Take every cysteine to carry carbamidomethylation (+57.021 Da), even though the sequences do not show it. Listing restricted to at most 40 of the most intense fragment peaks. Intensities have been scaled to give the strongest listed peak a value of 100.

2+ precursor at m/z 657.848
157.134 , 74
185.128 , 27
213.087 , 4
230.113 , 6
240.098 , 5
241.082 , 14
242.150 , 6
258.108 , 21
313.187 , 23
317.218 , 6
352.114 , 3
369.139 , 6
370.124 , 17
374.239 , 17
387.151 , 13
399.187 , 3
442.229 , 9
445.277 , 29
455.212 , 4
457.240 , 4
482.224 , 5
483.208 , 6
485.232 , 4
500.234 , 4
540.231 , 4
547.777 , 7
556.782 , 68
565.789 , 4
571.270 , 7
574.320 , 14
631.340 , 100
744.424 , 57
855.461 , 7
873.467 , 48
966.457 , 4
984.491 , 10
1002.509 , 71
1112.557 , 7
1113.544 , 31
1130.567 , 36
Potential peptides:
* AIQEELGEAGGIK, almost certain, 99%
Modifications: none
Formula: C56H95N15O21
Calculated mass: 1313.6827 Da
Cleavages seen: 9 of 12
Protein: Lon protease (lon, O66605)
Residues: 246-258
Protein's organism: Aquifex aeolicus
Observed mass: 1313.681 Da
Order not fixed by the main ion series: A1-I2, G11-K13
Annotated peaks: 157.13 (a2); 185.13 (b2); 230.11 (QE-CO internal); 240.10 (QE-H2O internal); 242.15 (IQ internal); 258.11 (QE internal); 313.19 (b3); 317.22 (y3); 369.14 (QEE-H2O internal); 374.24 (y4); 387.15 (QEE internal); 442.23 (b4); 445.28 (y5); 500.23 (IQEE internal); 556.78 (y11-H2O(2+)); 565.79 (y11(2+)); 571.27 (b5); 574.32 (y6); 631.34 (y7); 744.42 (y8); 855.46 (y9-H2O); 873.47 (y9); 984.49 (y10-H2O); 1002.51 (y10); 1112.56 (y11-H2O); 1113.54 (y11-NH3); 1130.57 (y11)

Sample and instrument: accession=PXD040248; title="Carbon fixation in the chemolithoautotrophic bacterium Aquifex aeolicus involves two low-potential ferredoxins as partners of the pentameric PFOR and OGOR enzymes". The sample was taken from Aquifex aeolicus. Sample details: strain: VF5; material: cells; medium: SME mineral medium with H2/CO2 and thiosulfate; time: late exponential phase; extract: soluble fraction. The protease used was trypsin. Acquisition: HCD on Q Exactive.